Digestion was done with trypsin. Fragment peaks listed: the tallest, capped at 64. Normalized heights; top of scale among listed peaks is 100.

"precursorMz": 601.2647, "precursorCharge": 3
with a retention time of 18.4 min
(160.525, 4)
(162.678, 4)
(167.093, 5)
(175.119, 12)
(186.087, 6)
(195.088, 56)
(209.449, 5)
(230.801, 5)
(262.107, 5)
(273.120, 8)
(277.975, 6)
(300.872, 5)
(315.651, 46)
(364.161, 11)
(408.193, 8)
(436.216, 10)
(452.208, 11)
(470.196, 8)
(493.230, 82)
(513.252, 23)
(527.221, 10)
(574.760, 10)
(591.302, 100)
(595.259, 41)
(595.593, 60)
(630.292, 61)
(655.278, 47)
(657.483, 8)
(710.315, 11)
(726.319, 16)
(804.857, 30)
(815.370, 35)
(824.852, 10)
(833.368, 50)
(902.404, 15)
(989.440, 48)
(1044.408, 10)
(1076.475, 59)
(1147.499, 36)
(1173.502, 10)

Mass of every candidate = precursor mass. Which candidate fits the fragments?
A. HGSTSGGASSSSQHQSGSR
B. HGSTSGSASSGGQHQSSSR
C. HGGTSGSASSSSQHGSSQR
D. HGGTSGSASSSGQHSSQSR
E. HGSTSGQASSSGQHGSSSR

Answer: E
b and y ions matched: 7 for A, 6 for B, 4 for C, 4 for D and 17 for E.

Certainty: near certain, 99%
Annotation:
y1 +R: 175.119
y4 +SSS: 436.216
y5 +G: 493.230
y6 +H: 630.292
y6^2+: 315.651
y8 +GQ: 815.370
y8^2+: 408.193
y9 +S: 902.404
y10 +S: 989.440
y11 +S: 1076.475
y12 +A: 1147.499
y15^2+ +SGQ: 710.315
b2 +HG: 195.088
b5 +STS: 470.196
b6 +G: 527.221
b7 +Q: 655.278
b8 +A: 726.319
a2: 167.093
precursor-H2O^3+: 595.259
precursor-NH3^3+: 595.593
GQ internal: 186.087
SGQ internal: 273.120